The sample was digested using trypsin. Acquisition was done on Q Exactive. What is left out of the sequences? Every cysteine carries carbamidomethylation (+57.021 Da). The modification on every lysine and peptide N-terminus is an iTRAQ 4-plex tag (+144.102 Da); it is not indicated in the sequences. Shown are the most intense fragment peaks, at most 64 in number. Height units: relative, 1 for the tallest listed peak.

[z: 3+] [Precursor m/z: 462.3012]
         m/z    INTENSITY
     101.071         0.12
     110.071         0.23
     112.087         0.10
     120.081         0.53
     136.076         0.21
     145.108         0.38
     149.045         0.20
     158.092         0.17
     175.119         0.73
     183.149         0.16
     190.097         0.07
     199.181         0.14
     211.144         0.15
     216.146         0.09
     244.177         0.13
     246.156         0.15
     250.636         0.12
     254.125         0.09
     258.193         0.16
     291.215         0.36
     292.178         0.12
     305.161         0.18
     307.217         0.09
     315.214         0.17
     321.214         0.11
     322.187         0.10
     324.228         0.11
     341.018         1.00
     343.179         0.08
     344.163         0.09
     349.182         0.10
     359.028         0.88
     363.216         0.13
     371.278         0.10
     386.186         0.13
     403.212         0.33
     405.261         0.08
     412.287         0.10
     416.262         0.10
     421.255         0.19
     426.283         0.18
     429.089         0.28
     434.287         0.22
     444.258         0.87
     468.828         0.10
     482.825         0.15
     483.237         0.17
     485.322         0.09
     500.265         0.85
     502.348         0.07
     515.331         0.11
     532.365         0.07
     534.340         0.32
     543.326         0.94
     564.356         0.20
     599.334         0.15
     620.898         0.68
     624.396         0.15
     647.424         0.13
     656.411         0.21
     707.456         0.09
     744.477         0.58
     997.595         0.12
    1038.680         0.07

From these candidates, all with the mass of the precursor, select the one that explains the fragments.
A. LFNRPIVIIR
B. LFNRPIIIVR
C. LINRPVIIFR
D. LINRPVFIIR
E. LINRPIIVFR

LINRPIIVFR, choice E.

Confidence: 0.99
Annotated peaks: 175.119 [y1]; 322.187 [y2]; 421.255 [y3]; 534.340 [y4]; 647.424 [y5]; 744.477 [y6]; 564.356 [y9++]; 258.193 [b1]; 371.278 [b2]; 485.322 [b3]; 321.214 [b4++]; 426.283 [b6++]; 482.825 [b7++]; 158.092 [y1-NH3]; 305.161 [y2-NH3]; 997.595 [y8-NH3]; 624.396 [b4-NH3]; 324.228 [internal PII]; 112.087 [imm R-NH3]; 120.081 [imm F]; 145.108 [intact tag]